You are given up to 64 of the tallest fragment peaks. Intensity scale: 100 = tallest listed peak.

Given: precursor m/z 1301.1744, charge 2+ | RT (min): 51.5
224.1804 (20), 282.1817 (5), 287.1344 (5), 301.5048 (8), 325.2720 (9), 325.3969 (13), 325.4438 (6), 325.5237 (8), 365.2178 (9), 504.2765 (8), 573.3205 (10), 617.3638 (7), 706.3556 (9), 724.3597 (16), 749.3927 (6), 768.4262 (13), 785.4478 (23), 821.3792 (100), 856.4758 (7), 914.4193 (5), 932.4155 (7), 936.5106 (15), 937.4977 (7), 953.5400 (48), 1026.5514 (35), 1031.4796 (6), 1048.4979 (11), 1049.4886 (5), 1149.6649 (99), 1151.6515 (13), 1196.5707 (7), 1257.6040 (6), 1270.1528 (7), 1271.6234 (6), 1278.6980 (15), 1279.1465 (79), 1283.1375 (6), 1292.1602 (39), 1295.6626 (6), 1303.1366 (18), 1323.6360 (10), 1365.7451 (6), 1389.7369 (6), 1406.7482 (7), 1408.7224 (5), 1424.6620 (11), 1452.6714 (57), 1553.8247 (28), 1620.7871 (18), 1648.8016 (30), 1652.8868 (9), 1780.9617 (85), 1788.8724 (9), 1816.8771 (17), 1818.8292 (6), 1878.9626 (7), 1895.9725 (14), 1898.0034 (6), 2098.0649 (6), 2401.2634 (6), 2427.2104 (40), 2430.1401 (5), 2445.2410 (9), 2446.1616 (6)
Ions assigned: 282.1817 PAL internal; 287.1344 y2-NH3; 365.2178 PVPA internal; 504.2765 y4; 617.3638 y5; 706.3556 b6; 768.4262 y7-NH3; 785.4478 y7; 821.3792 b7; 856.4758 y8; 932.4155 b9-NH3; 936.5106 y9-NH3; 953.5400 y9; 1026.5514 y19(2+); 1031.4796 b10-NH3; 1048.4979 b10; 1149.6649 y11; 1278.6980 y12; 1292.1602 parent-H2O(2+); 1323.6360 b12; 1389.7369 y13-NH3; 1406.7482 y13; 1452.6714 b13; 1553.8247 y14; 1620.7871 a15; 1648.8016 b15; 1652.8868 y15; 1780.9617 y17; 1816.8771 b17; 1878.9626 y18-NH3; 1895.9725 y18; 2098.0649 b20; 2427.2104 b23
Putative peptide: TAFTERDGAVFQEPVPAPALTVER (prob. 99%)
Mods: none | Theoretical neutral mass: 2600.3235 Da | Error: +4.1 ppm | Intensity explained: 71% | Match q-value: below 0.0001 | Measured neutral mass: 2600.334 Da | Order not fixed by the main ion series: T1-E5, G8-A9, P14-V15, P18-A19, T21-E23

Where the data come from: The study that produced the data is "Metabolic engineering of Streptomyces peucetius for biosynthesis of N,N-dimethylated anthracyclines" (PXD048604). Species: Streptomyces peucetius subsp. caesius. The protease here was trypsin. The fragmentation method was HCD, and the measurements were made on Q Exactive HF.